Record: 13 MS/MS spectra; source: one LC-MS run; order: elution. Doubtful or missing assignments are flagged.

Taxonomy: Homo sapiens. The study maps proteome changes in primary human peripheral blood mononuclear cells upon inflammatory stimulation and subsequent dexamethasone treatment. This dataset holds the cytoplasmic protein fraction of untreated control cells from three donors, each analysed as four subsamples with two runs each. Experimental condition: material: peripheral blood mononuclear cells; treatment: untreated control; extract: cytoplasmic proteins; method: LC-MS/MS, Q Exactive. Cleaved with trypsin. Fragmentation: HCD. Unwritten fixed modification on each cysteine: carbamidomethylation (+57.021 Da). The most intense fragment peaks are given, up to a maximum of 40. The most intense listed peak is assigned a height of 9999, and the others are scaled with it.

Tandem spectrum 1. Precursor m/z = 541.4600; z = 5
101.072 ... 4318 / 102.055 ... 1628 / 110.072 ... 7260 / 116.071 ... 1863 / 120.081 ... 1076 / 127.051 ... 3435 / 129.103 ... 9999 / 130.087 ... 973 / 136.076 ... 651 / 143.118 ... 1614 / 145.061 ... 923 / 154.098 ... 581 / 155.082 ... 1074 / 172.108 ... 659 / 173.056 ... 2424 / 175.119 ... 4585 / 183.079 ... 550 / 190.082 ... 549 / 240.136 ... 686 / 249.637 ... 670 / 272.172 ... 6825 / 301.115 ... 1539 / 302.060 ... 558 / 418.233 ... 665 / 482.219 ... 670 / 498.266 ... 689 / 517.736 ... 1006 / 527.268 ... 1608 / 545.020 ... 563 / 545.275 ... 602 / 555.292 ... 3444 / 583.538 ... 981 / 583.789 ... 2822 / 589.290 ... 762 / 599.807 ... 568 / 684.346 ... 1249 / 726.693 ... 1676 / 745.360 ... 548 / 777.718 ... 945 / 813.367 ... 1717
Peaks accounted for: 175.12 [y1 +R] | 272.17 [y2 +P] | 498.27 [y4 +PE] | 249.64 [y4^2] | 555.29 [y5 +G] | 813.37 [y7 +EE] | 599.81 [y10^2 +KEK] | 745.36 [y20^3] | 777.72 [y21^3 +P] | 173.06 [b2 +GD] | 301.12 [b3 +Q] | 145.06 [a2] | 155.08 [internal-PG] | 101.07 [immonium Q] | 102.06 [immonium E] | 110.07 [immonium H]
Putative peptide: GDQAPGHDREAEAAVKEKEEGPEPR at M+1 (0.90)
Elemental formula: C111H176N36O43 | Matched intensity: 52% | Backbone bonds with an ion: 10 of 24 | Measured neutral mass: 2702.264 Da (M+1 peak) | Residues whose order the peaks leave open: G1-D2, G6-V15, K16-K18, P22-E23

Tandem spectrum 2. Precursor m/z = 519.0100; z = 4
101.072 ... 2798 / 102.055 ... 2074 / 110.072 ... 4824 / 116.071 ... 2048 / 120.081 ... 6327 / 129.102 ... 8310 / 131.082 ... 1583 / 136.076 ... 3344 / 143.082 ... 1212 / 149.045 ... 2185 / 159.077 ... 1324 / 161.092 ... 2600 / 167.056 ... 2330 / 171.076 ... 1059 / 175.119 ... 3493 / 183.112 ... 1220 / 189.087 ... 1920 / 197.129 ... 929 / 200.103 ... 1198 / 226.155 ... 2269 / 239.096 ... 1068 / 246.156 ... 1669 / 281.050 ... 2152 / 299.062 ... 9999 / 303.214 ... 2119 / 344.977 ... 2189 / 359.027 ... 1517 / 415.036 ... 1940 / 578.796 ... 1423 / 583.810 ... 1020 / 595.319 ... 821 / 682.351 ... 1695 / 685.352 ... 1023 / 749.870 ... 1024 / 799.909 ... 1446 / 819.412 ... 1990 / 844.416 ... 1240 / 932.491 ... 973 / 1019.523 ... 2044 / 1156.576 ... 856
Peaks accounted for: 175.12 [y1 +R] | 303.21 [y2 +K] | 595.32 [y4 +YE] | 682.35 [y5 +S] | 819.41 [y6 +H] | 932.49 [y7 +L] | 1019.52 [y8 +S] | 1156.58 [y9 +H] | 578.80 [y9^2] | 685.35 [y12^2 +GGV] | 749.87 [y13^2 +E] | 189.09 [b2 +TS] | 171.08 [b2-H2O] | 161.09 [a2] | 101.07 [immonium Q] | 102.06 [immonium E] | 110.07 [immonium H] | 136.08 [immonium Y]
Putative peptide: TSSAQVEGGVHSLHSYEKR at M+1 (0.90)
Elemental formula: C87H138N28O31 | Matched intensity: 40% | Backbone bonds with an ion: 11 of 18 | Measured neutral mass: 2072.011 Da (M+1 peak) | Residues whose order the peaks leave open: T1-S2, S3-V6, G8-V10, Y16-E17

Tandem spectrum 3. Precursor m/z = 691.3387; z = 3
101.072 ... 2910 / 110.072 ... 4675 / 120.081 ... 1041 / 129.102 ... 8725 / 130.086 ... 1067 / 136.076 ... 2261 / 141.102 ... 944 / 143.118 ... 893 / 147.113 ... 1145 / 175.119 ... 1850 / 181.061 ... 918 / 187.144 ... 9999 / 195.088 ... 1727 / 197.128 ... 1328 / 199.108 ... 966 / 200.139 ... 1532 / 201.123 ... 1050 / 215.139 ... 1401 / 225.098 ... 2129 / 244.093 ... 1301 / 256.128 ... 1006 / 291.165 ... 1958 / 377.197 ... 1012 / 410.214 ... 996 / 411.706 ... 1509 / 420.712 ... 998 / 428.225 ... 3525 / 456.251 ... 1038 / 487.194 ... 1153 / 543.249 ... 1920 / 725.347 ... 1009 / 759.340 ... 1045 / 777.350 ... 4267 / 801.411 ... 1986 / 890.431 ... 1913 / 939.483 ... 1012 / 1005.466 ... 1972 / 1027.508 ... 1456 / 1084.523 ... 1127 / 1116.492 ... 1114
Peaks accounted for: 147.11 [y1 +K] | 291.17 [y3 +SG] | 428.23 [y4 +H] | 543.25 [y5 +D] | 777.35 [y7 +SF] | 890.43 [y8 +I] | 1005.47 [y9 +D] | 215.14 [b2 +TL] | 377.20 [b7^2] | 420.71 [b8^2 +S] | 939.48 [b9 +V] | 129.10 [y1-H2O] | 130.09 [y1-NH3] | 410.21 [y4-H2O] | 759.34 [y7-H2O] | 1116.49 [y10-NH3] | 197.13 [b2-H2O] | 411.71 [b8-H2O^2] | 187.14 [a2] | 195.09 [internal-GH] | 201.12 [internal-IS] | 225.10 [internal-HS] | 244.09 [internal-QD] | 487.19 [internal-SFDH] | 101.07 [immonium Q] | 110.07 [immonium H] | 120.08 [immonium F]
Putative peptide: TLKGHTDSVQDISFDHSGK (0.99)
Elemental formula: C88H138N26O32 | Matched intensity: 79% | Backbone bonds with an ion: 11 of 18 | Measured neutral mass: 2070.994 Da | Residues whose order the peaks leave open: T1-L2, K3-D7, S13-F14, S17-G18

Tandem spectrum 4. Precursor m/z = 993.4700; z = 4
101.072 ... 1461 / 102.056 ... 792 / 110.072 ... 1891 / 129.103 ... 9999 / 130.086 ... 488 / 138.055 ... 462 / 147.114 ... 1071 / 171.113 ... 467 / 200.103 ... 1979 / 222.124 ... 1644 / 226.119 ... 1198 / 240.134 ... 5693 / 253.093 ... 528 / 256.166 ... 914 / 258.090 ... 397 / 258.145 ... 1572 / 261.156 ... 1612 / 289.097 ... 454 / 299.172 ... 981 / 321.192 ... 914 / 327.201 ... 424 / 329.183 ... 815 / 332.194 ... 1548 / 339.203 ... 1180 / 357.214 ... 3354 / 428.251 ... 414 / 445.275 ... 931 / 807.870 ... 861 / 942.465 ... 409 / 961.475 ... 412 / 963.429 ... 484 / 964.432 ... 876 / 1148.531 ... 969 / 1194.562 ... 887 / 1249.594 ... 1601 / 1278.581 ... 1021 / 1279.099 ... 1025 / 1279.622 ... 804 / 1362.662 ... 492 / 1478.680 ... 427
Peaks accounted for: 147.11 [y1 +K] | 261.16 [y2 +N] | 332.19 [y3 +A] | 445.28 [y4 +I] | 963.43 [y8] | 1148.53 [y10 +GK] | 1249.59 [y11 +T] | 1362.66 [y12 +I] | 807.87 [y14^2 +HD] | 1279.10 [y22^2] | 258.15 [b2 +EK] | 357.21 [b3 +V] | 428.25 [b4 +A] | 129.10 [y1-H2O] | 130.09 [y1-NH3] | 1478.68 [y25-H2O^2] | 240.13 [b2-H2O] | 339.20 [b3-H2O] | 102.06 [a1] | 171.11 [internal-VA] | 200.10 [internal-AQ] | 253.09 [internal-HD] | 258.09 [internal-PC] | 289.10 [internal-QC] | 299.17 [internal-VAQ] | 101.07 [immonium Q] | 110.07 [immonium H]
Putative peptide: EKVAQLEAQCQEPCKDTVQ[Deamidated]IHDITGKDCQDIANK (0.55); else EKVAQLEAQCQ[Deamidated]EPCKDTVQIHDITGKDCQDIANK (0.10); else EKVAQLEAQ[Deamidated]CQEPCKDTVQIHDITGKDCQDIANK (0.10); else EKVAQ[Deamidated]LEAQCQEPCKDTVQIHDITGKDCQDIANK (0.05)
Measured neutral mass: 3969.851 Da

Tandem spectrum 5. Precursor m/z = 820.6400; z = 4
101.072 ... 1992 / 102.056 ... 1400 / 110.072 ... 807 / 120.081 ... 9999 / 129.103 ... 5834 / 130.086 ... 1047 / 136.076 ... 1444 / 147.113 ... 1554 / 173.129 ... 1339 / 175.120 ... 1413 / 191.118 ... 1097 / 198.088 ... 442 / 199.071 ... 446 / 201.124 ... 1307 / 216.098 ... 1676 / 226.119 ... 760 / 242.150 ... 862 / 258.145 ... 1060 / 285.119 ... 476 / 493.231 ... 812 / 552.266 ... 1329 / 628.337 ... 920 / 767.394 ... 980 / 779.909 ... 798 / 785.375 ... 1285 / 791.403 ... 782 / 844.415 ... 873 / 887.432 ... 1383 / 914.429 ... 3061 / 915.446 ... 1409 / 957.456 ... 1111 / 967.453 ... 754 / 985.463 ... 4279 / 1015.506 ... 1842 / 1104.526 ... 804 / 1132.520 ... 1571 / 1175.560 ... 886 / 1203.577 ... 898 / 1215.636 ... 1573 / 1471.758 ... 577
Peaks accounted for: 147.11 [y1 +K] | 552.27 [y4 +FEE] | 767.39 [y6 +SK] | 1015.51 [y8 +TF] | 1215.64 [y10 +SL] | 1471.76 [y13 +GAQ] | 887.43 [y16^2 +SSQ] | 242.15 [b2 +LQ] | 785.38 [b6] | 914.43 [b7 +E] | 985.46 [b8 +A] | 493.23 [b8^2] | 1132.52 [b9 +F] | 1203.58 [b10 +A] | 129.10 [y1-H2O] | 130.09 [y1-NH3] | 258.15 [y2-H2O] | 791.40 [y14-H2O^2] | 191.12 [b3-NH3^2] | 967.45 [b8-H2O] | 1104.53 [a9] | 173.13 [internal-SL-CO] | 198.09 [internal-SQ-H2O] | 201.12 [internal-SL] | 216.10 [internal-SQ] | 101.07 [immonium Q] | 102.06 [immonium E] | 120.08 [immonium F]
Putative peptide: LQREEEEAFASSQSSQGAQSLTFSKFEEK at M+1 (0.65); else LQREEEEAFASSQ[Deamidated]SSQGAQSLTFSKFEEK (0.10); else LQREEEEAFASSQSSQ[Deamidated]GAQSLTFSKFEEK (0.10)
Measured neutral mass: 3278.531 Da (M+1 peak)

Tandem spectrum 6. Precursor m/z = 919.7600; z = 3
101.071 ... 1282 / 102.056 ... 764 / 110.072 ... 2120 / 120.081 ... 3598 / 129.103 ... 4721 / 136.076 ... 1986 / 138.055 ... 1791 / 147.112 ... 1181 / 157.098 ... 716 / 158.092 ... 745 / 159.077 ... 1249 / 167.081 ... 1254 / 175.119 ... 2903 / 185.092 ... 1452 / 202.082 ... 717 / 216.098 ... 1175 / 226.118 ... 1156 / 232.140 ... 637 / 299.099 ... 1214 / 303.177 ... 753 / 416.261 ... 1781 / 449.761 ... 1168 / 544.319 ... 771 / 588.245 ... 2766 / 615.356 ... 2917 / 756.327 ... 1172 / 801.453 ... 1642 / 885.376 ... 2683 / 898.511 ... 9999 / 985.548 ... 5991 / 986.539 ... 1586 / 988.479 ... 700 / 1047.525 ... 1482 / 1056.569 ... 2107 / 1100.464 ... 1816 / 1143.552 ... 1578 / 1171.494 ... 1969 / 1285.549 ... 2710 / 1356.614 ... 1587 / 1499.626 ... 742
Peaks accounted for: 175.12 [y1 +R] | 232.14 [y2 +G] | 303.18 [y3 +A] | 416.26 [y4 +L] | 544.32 [y5 +Q] | 615.36 [y6 +A] | 801.45 [y8 +SV] | 898.51 [y9 +P] | 449.76 [y9^2] | 985.55 [y10 +S] | 1056.57 [y11 +A] | 158.09 [y1-NH3] | 101.07 [immonium Q] | 102.06 [immonium E]
Putative peptide: [Carbamyl]-MEERPAETNANVDNSASPSVAQLAGR (0.90)
Elemental formula: C110H181N37O44S | Matched intensity: 43% | Backbone bonds with an ion: 10 of 25 | Measured neutral mass: 2756.258 Da | Residues whose order the peaks leave open: M1-S15, S19-V20

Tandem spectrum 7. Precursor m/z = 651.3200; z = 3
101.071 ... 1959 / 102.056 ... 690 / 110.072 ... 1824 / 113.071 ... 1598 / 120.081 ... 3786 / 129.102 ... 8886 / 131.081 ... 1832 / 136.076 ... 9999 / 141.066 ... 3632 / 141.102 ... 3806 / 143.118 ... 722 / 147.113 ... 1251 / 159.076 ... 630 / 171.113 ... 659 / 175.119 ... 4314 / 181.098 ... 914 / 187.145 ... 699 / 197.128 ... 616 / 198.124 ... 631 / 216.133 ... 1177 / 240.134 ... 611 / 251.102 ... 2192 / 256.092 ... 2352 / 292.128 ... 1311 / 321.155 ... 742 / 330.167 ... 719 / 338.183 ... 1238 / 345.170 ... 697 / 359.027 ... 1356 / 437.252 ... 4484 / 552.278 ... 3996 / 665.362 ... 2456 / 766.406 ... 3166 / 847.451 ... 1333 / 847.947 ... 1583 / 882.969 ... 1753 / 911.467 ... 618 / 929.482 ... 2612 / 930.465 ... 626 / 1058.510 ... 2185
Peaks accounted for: 175.12 [y1 +R] | 338.18 [y2 +Y] | 437.25 [y3 +V] | 552.28 [y4 +D] | 665.36 [y5 +L] | 766.41 [y6 +T] | 929.48 [y7 +Y] | 1058.51 [y8 +E] | 159.08 [b2 +GT] | 321.16 [y2-NH3] | 911.47 [y7-H2O] | 141.07 [b2-H2O] | 256.09 [b3-H2O] | 131.08 [a2] | 198.12 [internal-SK-H2O] | 216.13 [internal-SK] | 292.13 [internal-YQ] | 330.17 [internal-TLD] | 101.07 [immonium Q] | 102.06 [immonium E] | 136.08 [immonium Y]
Putative peptide: GTDYQLSKEYTLDVYR at M+1 (0.90)
Elemental formula: C87H131N21O30 | Matched intensity: 59% | Backbone bonds with an ion: 9 of 15 | Measured neutral mass: 1950.938 Da (M+1 peak) | Residues whose order the peaks leave open: G1-T2, D3-K8

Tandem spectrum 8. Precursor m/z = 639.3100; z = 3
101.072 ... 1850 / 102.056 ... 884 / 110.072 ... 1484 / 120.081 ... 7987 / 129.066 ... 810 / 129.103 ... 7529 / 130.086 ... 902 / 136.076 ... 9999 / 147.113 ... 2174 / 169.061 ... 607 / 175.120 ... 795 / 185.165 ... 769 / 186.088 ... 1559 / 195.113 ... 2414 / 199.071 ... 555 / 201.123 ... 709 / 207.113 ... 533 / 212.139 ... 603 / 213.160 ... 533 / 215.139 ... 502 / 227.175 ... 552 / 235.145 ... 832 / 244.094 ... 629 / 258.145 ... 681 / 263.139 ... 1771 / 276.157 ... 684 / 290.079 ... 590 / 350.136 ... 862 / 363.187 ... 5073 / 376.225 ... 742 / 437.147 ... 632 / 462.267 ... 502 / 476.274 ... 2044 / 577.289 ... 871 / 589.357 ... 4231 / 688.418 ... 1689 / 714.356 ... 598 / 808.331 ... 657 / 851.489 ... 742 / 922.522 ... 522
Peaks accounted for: 147.11 [y1 +K] | 276.16 [y2 +E] | 363.19 [y3 +S] | 476.27 [y4 +L] | 589.36 [y5 +L] | 688.42 [y6 +V] | 851.49 [y7 +Y] | 922.52 [y8 +A] | 186.09 [b2 +GQ] | 129.10 [y1-H2O] | 130.09 [y1-NH3] | 258.15 [y2-H2O] | 169.06 [b2-NH3] | 185.17 [internal-VL-CO] | 201.12 [internal-LS] | 213.16 [internal-VL] | 227.18 [internal-LL] | 235.15 [internal-YV-CO] | 263.14 [internal-YV] | 290.08 [internal-CE] | 350.14 [internal-DAY] | 376.23 [internal-YVL] | 437.15 [internal-CEF] | 101.07 [immonium Q] | 102.06 [immonium E] | 120.08 [immonium F] | 136.08 [immonium Y]
Putative peptide: GQKCEFQ[Deamidated]DAYVLLSEK (0.75); else GQKCEFQDAYVLLSEK at M+1 (0.20)
Measured neutral mass: 1914.908 Da

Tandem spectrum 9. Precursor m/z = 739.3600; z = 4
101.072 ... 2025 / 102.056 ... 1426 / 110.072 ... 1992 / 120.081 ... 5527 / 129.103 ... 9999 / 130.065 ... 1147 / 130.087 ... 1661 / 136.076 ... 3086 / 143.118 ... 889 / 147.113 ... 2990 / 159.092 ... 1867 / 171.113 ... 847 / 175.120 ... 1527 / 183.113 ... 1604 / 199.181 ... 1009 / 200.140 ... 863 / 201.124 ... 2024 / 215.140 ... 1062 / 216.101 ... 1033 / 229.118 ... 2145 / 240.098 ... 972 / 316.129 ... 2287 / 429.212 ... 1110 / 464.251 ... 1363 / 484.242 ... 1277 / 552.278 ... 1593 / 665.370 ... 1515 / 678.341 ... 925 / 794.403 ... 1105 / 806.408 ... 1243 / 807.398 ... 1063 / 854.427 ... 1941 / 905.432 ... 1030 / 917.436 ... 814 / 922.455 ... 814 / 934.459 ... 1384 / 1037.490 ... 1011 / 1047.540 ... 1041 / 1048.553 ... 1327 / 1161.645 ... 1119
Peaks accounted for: 147.11 [y1 +K] | 552.28 [y5] | 794.40 [y7 +EL] | 922.46 [y8 +Q] | 1037.49 [y9 +D] | 229.12 [b2 +ID] | 129.10 [y1-H2O] | 130.09 [y1-NH3] | 905.43 [y8-NH3] | 201.12 [a2] | 101.07 [immonium Q] | 102.06 [immonium E] | 120.08 [immonium F]
Putative peptide: IDGTDKATQDSDTVKLEVDQELSNGFK at M+1 (0.60); else IDGTDKATQ[Deamidated]DSDTVKLEVDQELSNGFK (0.30)
Measured neutral mass: 2953.411 Da (M+1 peak)

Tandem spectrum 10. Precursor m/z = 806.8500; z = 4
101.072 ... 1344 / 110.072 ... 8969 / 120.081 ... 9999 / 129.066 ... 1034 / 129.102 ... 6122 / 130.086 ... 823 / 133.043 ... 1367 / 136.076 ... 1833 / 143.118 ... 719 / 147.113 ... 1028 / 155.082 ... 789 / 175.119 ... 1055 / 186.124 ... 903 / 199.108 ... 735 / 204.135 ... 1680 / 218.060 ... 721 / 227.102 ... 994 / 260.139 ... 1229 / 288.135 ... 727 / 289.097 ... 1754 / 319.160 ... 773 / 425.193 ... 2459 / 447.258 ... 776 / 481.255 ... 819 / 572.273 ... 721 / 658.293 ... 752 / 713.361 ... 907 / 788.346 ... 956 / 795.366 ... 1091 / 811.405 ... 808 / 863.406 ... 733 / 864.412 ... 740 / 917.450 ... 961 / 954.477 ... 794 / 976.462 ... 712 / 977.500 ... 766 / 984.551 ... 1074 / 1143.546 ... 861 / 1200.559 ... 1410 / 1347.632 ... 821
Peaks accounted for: 147.11 [y1 +K] | 204.14 [y2 +G] | 319.16 [y3 +D] | 447.26 [y4 +K] | 713.36 [y6 +HE] | 917.45 [y8 +GF] | 1143.55 [y10 +PE] | 572.27 [y10^2] | 1200.56 [y11 +G] | 1347.63 [y12 +F] | 288.14 [b2 +TW] | 425.19 [b3 +H] | 788.35 [b6 +PEH] | 129.10 [y1-H2O] | 130.09 [y1-NH3] | 186.12 [y2-H2O] | 260.14 [a2] | 101.07 [internal-GA-CO] | 129.07 [internal-GA] | 155.08 [internal-GP] | 199.11 [internal-PE-CO] | 218.06 [internal-CG] | 227.10 [internal-PE] | 289.10 [internal-CGA] | 110.07 [immonium H] | 120.08 [immonium F] | 133.04 [immonium C(cam)]
Putative peptide: TWHPEHFFCAQ[Deamidated]CGAFFGPEGFHEKDGK (0.65); else TWHPEHFFCAQCGAFFGPEGFHEKDGK at M+1 (0.25)
Measured neutral mass: 3223.371 Da

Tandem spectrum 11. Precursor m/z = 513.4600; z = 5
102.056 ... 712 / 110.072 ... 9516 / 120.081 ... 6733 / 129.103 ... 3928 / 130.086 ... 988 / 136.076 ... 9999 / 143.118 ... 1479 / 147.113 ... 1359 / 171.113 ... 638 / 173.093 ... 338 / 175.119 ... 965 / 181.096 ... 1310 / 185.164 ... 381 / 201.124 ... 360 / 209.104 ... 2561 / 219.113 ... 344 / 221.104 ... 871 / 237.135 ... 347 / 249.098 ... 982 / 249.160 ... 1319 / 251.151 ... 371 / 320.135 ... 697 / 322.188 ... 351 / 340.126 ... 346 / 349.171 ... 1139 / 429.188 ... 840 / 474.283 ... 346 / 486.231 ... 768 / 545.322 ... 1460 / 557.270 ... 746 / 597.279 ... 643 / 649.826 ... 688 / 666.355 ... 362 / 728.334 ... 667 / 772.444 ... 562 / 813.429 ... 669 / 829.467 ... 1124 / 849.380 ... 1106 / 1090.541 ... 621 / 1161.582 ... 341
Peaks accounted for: 147.11 [y1 +K] | 349.17 [y3 +SD] | 486.23 [y4 +H] | 557.27 [y5 +A] | 849.38 [y7 +YE] | 1090.54 [y9 +IK] | 1161.58 [y10 +A] | 649.83 [y11^2 +H] | 129.10 [y1-H2O] | 130.09 [y1-NH3] | 249.16 [a2] | 143.12 [internal-AV-CO] | 171.11 [internal-AV] | 209.10 [internal-HA] | 251.15 [internal-LH] | 322.19 [internal-LHA] | 340.13 [internal-HSD] | 429.19 [internal-YQH] | 102.06 [immonium E] | 110.07 [immonium H] | 120.08 [immonium F] | 136.08 [immonium Y]
Putative peptide: LYQHAVEYFLHAIKYEAHSDK at M+1 (0.75); else LYQ[Deamidated]HAVEYFLHAIKYEAHSDK (0.10)
Measured neutral mass: 2562.264 Da (M+1 peak)
Likely also present: HVLSCLGGGLALWR (3+), giving 175.12 [y1] | 237.14 [b2] | 474.28 [y3] | 545.32 [y4] | 597.28 [b5] | 772.44 [y7] | 829.47 [y8]

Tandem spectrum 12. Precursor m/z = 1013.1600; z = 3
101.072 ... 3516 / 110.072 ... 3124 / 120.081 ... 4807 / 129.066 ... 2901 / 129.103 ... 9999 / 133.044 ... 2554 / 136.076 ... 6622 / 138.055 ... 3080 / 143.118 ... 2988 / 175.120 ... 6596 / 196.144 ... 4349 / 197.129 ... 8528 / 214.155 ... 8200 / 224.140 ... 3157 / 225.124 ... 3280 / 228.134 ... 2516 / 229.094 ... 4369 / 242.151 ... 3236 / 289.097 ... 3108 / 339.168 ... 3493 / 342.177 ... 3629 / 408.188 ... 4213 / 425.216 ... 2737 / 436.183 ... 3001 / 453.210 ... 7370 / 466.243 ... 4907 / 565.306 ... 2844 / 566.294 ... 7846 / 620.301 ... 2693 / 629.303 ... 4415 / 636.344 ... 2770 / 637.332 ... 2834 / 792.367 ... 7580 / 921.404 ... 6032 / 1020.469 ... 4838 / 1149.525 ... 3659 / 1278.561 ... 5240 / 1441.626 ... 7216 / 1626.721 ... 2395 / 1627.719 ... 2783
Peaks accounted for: 175.12 [y1 +R] | 466.24 [y3 +YQ] | 629.30 [y4 +Y] | 792.37 [y5 +Y] | 921.40 [y6 +E] | 1020.47 [y7 +V] | 1149.53 [y8 +E] | 1278.56 [y9 +E] | 1441.63 [y10 +Y] | 1626.72 [y12 +GK] | 242.15 [b2 +QL] | 224.14 [b2-H2O] | 225.12 [b2-NH3] | 339.17 [b3-NH3] | 453.21 [b4-NH3] | 565.31 [b5-H2O] | 566.29 [b5-NH3] | 636.34 [b6-H2O] | 637.33 [b6-NH3] | 101.07 [a1] | 214.16 [a2] | 228.13 [internal-LN] | 229.09 [internal-NN] | 289.10 [internal-CQ] | 342.18 [internal-LNN] | 133.04 [immonium C(cam)] | 136.08 [immonium Y] | 1627.72 [y12 M+1]
Putative peptide: QLNNLALLCQNQGKYEEVEYYYQR at M+1 (0.90)
Elemental formula: C134H202N36O43S | Matched intensity: 71% | Backbone bonds with an ion: 11 of 23 | Measured neutral mass: 3036.458 Da (M+1 peak) | Residues whose order the peaks leave open: Q1-L2, N3-Q12, G13-K14, Y22-Q23

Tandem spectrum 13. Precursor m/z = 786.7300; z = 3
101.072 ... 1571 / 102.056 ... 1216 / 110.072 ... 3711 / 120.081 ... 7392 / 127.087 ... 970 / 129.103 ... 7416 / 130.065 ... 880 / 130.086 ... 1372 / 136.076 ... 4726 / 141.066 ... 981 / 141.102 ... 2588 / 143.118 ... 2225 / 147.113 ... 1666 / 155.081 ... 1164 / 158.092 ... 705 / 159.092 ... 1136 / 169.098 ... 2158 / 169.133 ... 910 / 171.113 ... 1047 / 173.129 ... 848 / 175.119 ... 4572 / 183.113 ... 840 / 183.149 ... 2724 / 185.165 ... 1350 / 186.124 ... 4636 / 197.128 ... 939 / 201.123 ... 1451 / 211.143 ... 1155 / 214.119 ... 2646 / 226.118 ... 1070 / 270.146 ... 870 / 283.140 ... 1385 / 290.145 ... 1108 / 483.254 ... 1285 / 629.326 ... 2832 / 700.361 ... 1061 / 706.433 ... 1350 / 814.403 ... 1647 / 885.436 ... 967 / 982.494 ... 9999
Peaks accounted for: 175.12 [y1 +R] | 290.15 [y2 +D] | 629.33 [y5 +PIE] | 700.36 [y6 +A] | 814.40 [y7 +N] | 885.44 [y8 +A] | 982.49 [y9 +P] | 214.12 [b2 +NV] | 158.09 [y1-NH3] | 283.14 [b3-H2O] | 483.25 [b5-H2O] | 186.12 [a2] | 141.10 [internal-PA-CO] | 143.12 [internal-LG-CO] | 169.10 [internal-PA] | 171.11 [internal-LG] | 173.13 [internal-SI-CO] | 183.11 [internal-SI-H2O] | 183.15 [internal-LP-CO] | 201.12 [internal-SI] | 211.14 [internal-LP] | 101.07 [immonium Q] | 102.06 [immonium E] | 120.08 [immonium F]
Putative peptide: NVSSILGFDSNQLPANAPIEDR at M+1 (0.90)
Elemental formula: C101H161N29O36 | Matched intensity: 66% | Backbone bonds with an ion: 8 of 21 | Measured neutral mass: 2357.168 Da (M+1 peak) | Residues whose order the peaks leave open: N1-V2, S3-L13, P18-E20